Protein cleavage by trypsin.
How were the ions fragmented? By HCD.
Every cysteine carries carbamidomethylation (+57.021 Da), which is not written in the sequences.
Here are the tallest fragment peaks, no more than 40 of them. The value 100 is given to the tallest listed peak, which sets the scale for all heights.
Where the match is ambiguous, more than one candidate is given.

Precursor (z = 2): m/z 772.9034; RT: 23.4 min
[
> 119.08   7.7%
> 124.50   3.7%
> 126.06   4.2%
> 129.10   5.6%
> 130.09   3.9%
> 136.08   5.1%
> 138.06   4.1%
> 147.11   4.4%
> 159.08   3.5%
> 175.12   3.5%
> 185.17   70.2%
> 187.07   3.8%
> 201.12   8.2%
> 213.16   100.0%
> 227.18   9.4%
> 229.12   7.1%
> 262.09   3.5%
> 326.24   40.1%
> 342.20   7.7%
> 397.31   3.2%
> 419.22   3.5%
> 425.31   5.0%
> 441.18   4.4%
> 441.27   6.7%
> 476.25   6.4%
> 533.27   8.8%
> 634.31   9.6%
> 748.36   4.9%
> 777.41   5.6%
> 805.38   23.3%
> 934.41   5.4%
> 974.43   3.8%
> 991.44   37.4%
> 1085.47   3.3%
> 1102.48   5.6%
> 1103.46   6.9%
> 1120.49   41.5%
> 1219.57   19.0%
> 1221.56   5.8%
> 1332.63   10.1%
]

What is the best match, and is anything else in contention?
VILVEGEGNTGGNSAK
Chance of being right: 99%

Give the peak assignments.
213.16,b2
185.17,a2
1120.49,y12
326.24,b3
991.44,y11
805.38,y9
1332.63,y14
634.31,y7
227.18,internal IL
533.27,y6
201.12,y2-NH3
342.20,internal LVE
229.12,internal VE
1103.46,y12-NH3
476.25,y5
1102.48,y12-H2O
129.10,y1-H2O
934.41,y10
425.31,b4
748.36,y8
147.11,y1
130.09,y1-NH3
187.07,internal EG
419.22,y4
159.08,internal TG

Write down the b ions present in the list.
b2, b3 and b4.

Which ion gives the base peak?
The ion observed at m/z 213.16 is b2. It represents the first 2 residues (VI), charge 1+.